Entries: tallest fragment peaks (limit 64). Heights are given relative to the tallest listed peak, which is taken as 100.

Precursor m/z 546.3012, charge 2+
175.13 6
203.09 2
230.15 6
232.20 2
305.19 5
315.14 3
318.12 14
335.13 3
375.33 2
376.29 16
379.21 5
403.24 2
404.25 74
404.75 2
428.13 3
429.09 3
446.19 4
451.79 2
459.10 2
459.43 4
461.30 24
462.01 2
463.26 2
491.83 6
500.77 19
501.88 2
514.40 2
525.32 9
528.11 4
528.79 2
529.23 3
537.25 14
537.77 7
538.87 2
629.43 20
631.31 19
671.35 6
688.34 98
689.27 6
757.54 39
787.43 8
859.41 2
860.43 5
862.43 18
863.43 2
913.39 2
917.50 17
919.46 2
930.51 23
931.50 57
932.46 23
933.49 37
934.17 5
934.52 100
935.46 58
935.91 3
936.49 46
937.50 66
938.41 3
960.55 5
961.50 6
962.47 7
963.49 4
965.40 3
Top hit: [TMTpro]-VGPAQC[Carbamidomethyl]R
Match confidence: 98%
Modifications: a TMTpro tag on the N-terminus and carbamidomethylation on C6; Chemical formula: C39[13C]7H79N13[15N]2O13S; Error: +0.0 ppm; Explained intensity: 38%; Bonds covered: 5 of 6; From protein: Secreted tripeptidyl aminopeptidase (KY5_2903c, A0A291Q868); Position in protein: 228-234; Neutral mass: 1090.588 Da; Cleavage: one end was not made by the enzyme; Order not fixed by the main ion series: P3-A4
Assigned peaks: 688.34 [y6+] | 404.25 [b1+] | 757.54 [b5+] | 461.30 [b2+] | 629.43 [b4+] | 631.31 [y5+] | 917.50 [b6+] | 376.29 [a1+] | 537.25 [parent-H2O++] | 318.12 [y2-NH3+] | 689.27 [y6+ isotope] | 671.35 [y6-NH3+] | 175.13 [y1+] | 446.19 [y3-NH3+] | 335.13 [y2+] | 463.26 [y3+]

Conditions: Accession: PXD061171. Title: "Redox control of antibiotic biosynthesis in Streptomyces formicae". The sample derives from Streptomyces formicae. Recorded for this sample: material: whole-cell biomass; medium: SFM agar; time: 5 days growth. Protease: trypsin. Mass spectrometer: Orbitrap Eclipse. Fragmentation method: CID. Fragments were measured at unit resolution, so match them within 0.5 m/z.